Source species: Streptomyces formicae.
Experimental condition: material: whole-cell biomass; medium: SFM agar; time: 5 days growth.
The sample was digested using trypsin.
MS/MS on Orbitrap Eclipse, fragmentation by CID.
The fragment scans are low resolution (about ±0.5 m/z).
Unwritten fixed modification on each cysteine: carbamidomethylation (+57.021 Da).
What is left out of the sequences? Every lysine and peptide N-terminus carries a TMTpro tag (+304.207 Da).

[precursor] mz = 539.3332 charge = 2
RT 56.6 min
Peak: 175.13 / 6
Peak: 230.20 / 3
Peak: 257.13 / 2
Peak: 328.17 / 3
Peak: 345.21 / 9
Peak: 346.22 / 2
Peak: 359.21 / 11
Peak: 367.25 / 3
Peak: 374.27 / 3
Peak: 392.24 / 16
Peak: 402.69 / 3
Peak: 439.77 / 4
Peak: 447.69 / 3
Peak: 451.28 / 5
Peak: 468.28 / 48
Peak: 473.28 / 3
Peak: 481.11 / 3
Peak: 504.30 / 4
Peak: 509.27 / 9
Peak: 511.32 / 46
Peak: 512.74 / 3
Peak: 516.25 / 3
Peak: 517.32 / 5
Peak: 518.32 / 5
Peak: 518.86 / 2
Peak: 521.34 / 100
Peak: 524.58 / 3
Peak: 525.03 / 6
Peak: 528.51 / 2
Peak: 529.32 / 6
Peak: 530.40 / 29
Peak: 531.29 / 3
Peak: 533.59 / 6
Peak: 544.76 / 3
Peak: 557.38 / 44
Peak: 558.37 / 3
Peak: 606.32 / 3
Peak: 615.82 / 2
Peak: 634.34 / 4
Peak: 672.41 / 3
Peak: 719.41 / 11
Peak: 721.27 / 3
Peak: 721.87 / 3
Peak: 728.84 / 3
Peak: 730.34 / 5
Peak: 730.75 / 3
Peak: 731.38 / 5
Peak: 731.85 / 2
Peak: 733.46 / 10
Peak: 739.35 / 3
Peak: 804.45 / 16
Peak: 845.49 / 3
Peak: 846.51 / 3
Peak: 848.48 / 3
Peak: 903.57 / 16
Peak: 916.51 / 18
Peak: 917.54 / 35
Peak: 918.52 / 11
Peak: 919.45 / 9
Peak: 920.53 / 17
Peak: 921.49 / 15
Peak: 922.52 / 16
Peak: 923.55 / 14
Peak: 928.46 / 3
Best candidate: TDLVAVR (near certain)
Elemental formula: C41[13C]7H85N11[15N]2O14 | Matched intensity: 38% | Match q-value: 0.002 | Precursor neutral mass: 1076.652 Da
Labelled peaks: 175.13 y1 | 345.21 y3 | 557.38 y5 | 672.41 y6 | 521.34 b2 | 634.34 b3 | 733.46 b4 | 804.45 b5 | 903.57 b6 | 257.13 y2-17 | 606.32 a3 | 530.40 parent-18^2+ | 558.37 y5 iso1